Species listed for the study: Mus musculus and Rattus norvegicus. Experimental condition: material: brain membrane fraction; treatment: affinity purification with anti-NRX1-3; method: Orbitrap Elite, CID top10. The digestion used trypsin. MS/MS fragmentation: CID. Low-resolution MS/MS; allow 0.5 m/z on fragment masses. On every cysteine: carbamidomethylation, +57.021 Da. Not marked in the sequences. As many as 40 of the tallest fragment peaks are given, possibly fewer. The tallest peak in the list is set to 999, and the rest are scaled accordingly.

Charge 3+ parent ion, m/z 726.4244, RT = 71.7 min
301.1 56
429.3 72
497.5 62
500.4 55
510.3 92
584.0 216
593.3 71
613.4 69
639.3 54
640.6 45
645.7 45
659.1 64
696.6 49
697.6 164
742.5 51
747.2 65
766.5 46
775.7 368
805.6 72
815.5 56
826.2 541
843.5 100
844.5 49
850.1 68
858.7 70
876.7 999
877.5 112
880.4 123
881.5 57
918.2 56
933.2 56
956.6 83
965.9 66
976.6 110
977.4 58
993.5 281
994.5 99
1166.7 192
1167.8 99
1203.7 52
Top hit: QPSITTGVNIPIITELAKPGK
Confidence: high
Intensity explained: 80% | Bond coverage: 15 of 20 | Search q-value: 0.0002
Assignments:
y3	301.1
y4	429.3
y5	500.4
y6	613.4
y7	742.5
y8	843.5
y9	956.6
y11	1166.7
y11(2+)	584.0
y13(2+)	697.6
y14(2+)	747.2
y15(2+)	775.7
y16(2+)	826.2
y17(2+)	876.7
y18(2+)	933.2
y19(2+)	976.6
b5-NH3	510.3
b9-H2O	880.4
b10-H2O	993.5
b12-H2O	1203.7
b13-H2O(2+)	659.1
y8 isotope	844.5
b10-H2O isotope	994.5
y11 isotope	1167.8